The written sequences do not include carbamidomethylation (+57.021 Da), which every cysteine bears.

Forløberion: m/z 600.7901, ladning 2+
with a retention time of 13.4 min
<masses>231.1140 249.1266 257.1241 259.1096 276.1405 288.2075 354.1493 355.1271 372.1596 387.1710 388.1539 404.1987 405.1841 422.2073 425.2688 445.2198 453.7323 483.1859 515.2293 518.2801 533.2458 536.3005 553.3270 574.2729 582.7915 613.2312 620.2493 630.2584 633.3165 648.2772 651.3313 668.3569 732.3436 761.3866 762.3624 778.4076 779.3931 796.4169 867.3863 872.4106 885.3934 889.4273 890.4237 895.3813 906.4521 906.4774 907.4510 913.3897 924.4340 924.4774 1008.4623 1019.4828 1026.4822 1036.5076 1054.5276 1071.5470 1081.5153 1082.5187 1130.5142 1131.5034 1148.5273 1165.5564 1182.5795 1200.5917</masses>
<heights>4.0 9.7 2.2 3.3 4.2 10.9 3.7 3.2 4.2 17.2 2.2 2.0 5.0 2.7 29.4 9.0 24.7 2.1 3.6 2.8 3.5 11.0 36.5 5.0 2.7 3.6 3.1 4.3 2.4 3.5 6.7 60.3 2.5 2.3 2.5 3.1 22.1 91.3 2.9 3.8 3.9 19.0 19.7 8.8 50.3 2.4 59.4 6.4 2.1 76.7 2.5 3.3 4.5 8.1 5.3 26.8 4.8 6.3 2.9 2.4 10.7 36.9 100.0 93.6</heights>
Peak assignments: 288.2075 [y2 +LR], 425.2688 [y3 +H], 553.3270 [y4 +Q], 668.3569 [y5 +D], 796.4169 [y6 +Q], 924.4774 [y7 +Q], 1071.5470 [y8 +F], 405.1841 [b3 +EFQ], 533.2458 [b4 +Q], 648.2772 [b5 +D], 913.3897 [b7 +QH], 1026.4822 [b8 +L], 536.3005 [y4-NH3], 651.3313 [y5-NH3], 778.4076 [y6-H2O], 779.3931 [y6-NH3], 906.4774 [y7-H2O], 907.4510 [y7-NH3], 453.7323 [y7-H2O++], 1054.5276 [y8-NH3], 259.1096 [b2-H2O], 387.1710 [b3-H2O], 388.1539 [b3-NH3], 515.2293 [b4-H2O], 630.2584 [b5-H2O], 895.3813 [b7-H2O], 1008.4623 [b8-H2O], 249.1266 [a2], 885.3934 [a7], 1200.5917 [parent], 276.1405 [internal FQ], 372.1596 [internal QQD], 404.1987 [internal FQQ]
Top hit: EFQQDQHLR
Confidence: 99%
Could also be: none
Calculated monoisotopic mass: 1199.5683 Da; Bond coverage: 8 of 8; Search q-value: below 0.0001; Protein: 2S seed storage protein 4 (AT2S4, P15460); Residues: 48-56; Measured neutral mass: 1199.566 Da; Stretches of unproven order: none

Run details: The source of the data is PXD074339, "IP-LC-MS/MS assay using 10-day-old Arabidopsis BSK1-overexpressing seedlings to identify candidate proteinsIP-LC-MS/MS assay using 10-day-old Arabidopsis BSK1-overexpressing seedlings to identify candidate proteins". The sample material stems from Arabidopsis thaliana. Sample conditions: material: seedlings; time: 10 days; extract: anti-GFP immunoprecipitation. The sample was digested using trypsin. Spectra were acquired by CID fragmentation; the instrument was timsTOF Pro.